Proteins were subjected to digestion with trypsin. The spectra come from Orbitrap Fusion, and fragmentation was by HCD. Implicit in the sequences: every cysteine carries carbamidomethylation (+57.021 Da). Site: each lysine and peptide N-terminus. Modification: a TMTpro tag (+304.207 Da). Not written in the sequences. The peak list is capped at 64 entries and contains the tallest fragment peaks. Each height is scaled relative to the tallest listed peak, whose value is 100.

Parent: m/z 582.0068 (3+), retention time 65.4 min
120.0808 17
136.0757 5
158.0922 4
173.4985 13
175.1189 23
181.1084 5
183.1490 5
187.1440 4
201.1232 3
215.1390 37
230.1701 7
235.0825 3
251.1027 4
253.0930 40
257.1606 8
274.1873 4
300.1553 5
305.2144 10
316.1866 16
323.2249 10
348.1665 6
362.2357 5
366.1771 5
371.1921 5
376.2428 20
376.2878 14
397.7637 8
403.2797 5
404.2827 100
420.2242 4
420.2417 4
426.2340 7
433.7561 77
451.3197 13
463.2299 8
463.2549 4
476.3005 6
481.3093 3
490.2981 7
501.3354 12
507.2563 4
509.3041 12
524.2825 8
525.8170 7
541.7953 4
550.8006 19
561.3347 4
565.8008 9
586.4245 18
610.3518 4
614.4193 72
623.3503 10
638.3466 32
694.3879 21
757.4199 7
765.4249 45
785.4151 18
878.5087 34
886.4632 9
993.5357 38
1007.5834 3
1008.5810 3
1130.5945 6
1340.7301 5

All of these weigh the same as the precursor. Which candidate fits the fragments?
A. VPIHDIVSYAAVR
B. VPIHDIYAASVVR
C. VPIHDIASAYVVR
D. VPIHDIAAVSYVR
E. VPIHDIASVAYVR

It's D: VPIHDIAAVSYVR. In terms of matched b and y ions, the counts are 14 for A, 14 for B, 16 for C, 19 for D and 16 for E.

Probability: 99%
Fragment ions:
136.0757 → Imm-Y
158.0922 → y1-NH3
175.1189 → y1
251.1027 → int. SY
253.0930 → int. HD
257.1606 → y2-NH3
274.1873 → y2
300.1553 → int. DIA
305.2144 → intact tag
366.1771 → int. IHD
371.1921 → int. DIAA
376.2428 → b4++
376.2878 → a1
404.2827 → b1
420.2242 → y3-NH3
433.7561 → b5++
463.2299 → int. PIHD
490.2981 → b6++
501.3354 → b2
507.2563 → y4-NH3
524.2825 → y4
525.8170 → b7++
561.3347 → b8++
565.8008 → y10++
586.4245 → a3
614.4193 → b3
623.3503 → y5
694.3879 → y6
765.4249 → y7
878.5087 → y8
993.5357 → y9
1130.5945 → y10
1340.7301 → y12